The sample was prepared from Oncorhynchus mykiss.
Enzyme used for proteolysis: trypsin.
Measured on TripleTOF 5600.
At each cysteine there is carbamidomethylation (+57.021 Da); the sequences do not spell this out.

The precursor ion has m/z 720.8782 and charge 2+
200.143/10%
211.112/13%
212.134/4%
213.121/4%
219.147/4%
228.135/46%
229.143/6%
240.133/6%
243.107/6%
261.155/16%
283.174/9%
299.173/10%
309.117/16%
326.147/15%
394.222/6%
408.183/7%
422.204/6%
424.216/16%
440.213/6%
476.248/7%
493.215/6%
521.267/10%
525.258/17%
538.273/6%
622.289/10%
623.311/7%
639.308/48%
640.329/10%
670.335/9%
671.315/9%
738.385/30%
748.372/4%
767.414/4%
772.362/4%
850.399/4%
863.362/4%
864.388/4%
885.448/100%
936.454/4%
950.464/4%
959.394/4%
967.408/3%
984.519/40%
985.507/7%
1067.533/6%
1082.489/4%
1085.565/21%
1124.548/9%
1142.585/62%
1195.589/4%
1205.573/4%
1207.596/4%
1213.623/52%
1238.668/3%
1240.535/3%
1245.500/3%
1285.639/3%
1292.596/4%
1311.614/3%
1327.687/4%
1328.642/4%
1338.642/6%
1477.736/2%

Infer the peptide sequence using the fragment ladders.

For the precursor at m/z 720.8782 in charge state 2+, the neutral mass is 1439.742 Da.

From the C-terminus, the y series, with water plus one proton (19.018) as its origin:
y2 261.155: +242.137 = maybe E + L/I, or K + N; order not shown
y3 424.216: +163.061 = Y
y4 525.258: +101.042 = T
y5 639.308: +114.050 = N
y6 738.385: +99.077 = V
y7 885.448: +147.063 = F
y8 984.519: +99.071 = V
y9 1085.565: +101.046 = T
y10 1142.585: +57.020 = G
y11 1213.623: +71.038 = A
Delta (MH+ - last y): 227.13 = maybe A + R, or L/I + N, or Q + V; order not shown

With a proton (1.007) as the starting point, the b ladder from the N-terminus reads:
b2 228.135: +227.128 = maybe A + R, or L/I + N, or Q + V; order not shown
b3 299.173: +71.038 = A

Together the steps give <227.128>AGTVFVNTY<242.137>, with each open stretch written as its mass.

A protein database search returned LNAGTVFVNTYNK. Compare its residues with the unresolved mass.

227.128 Da is LN, whose residues add up to 227.127.
242.137 Da is NK, whose residues add up to 242.138.
Total: 1439.741 Da calculated, 1439.742 Da from the precursor.

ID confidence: 0.99
Peak annotations: 885.448 y(7), 1142.585 y(10), 1213.623 y(11), 639.308 y(5), 228.135 b(2), 984.519 y(8), 738.385 y(6), 1085.565 y(9), 525.258 y(4), 424.216 y(3), 261.155 y(2), 622.289 y(5)-17, 299.173 b(3), 243.107 internal NAG, 440.213 b(5)-17, 1067.533 y(9)-18, 1195.589 y(11)-18, 1327.687 y(12)